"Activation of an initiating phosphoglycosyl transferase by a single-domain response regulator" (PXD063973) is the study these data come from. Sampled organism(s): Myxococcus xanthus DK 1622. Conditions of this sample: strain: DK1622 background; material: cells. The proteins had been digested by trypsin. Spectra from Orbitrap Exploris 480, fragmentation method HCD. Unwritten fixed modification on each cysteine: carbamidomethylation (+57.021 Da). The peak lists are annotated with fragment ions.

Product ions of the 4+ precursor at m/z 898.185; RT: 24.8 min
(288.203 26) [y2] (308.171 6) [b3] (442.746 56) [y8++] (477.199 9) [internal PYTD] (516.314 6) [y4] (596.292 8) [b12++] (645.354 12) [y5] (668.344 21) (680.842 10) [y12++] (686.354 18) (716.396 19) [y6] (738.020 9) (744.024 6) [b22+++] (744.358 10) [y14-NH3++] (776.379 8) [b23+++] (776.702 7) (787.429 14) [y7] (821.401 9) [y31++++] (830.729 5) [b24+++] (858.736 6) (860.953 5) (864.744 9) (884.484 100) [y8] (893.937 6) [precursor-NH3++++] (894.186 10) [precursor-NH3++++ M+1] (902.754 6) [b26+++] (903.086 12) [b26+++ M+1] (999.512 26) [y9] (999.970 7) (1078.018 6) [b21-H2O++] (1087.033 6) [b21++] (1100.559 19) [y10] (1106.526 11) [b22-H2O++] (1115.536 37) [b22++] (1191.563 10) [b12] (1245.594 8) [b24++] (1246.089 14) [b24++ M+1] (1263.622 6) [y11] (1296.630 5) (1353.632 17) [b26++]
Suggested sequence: LGHGPDAKETANPPVHVYDSSGPYTDPAAELDLR
ID confidence: 90%
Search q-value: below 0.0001
Protein match: Phosphomethylpyrimidine synthase (thiC, Q1D4L3)
Position in protein: 53-86
Protein's organism: Myxococcus xanthus
Observed mass: 3588.711 Da